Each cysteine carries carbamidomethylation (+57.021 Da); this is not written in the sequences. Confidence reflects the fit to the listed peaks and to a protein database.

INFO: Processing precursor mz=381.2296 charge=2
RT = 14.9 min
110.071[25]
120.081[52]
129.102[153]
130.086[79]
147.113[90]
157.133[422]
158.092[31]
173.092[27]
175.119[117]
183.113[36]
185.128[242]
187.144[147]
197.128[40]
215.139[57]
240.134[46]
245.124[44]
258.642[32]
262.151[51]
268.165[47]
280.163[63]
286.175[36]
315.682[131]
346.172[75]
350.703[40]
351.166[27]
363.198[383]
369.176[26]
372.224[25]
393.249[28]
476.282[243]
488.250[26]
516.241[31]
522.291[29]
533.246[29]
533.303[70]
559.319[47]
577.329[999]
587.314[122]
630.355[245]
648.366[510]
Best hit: LATLTSR 99%
Molecular formula: C32H60N10O11
Theoretical neutral mass: 760.4443 Da
Precursor error: +0.5 ppm
From protein: Protein phosphatase 1 regulatory subunit 12B (PPP1R12B, O60237)
Location: 867-873
Measured neutral mass: 760.445 Da
Order not fixed by the main ion series: none
Assigned peaks:
ion	m/z
a(2)+	157.133
y(1)-NH3+	158.092
internal AT	173.092
y(1)+	175.119
b(2)+	185.128
internal TL-CO	187.144
internal TL-H2O	197.128
internal TL	215.139
y(2)-NH3+	245.124
y(2)+	262.151
b(3)-H2O+	268.165
y(5)-H2O++	280.163
b(3)+	286.175
y(6)-H2O++	315.682
y(3)-NH3+	346.172
y(3)+	363.198
precursor-H2O++	372.224
y(4)+	476.282
y(5)-H2O+	559.319
y(5)+	577.329
y(6)-H2O+	630.355
y(6)+	648.366

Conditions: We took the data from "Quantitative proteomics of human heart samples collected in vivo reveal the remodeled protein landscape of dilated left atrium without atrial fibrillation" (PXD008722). Species sampled: Homo sapiens. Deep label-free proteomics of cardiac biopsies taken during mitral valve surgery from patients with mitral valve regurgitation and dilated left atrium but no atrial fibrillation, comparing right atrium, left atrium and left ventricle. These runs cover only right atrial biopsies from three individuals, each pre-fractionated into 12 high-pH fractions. Recorded for this sample: material: right atrium biopsy; clinical group: mitral valve regurgitation; fraction: 11. Protein cleavage by trypsin. Acquisition: HCD on Q Exactive.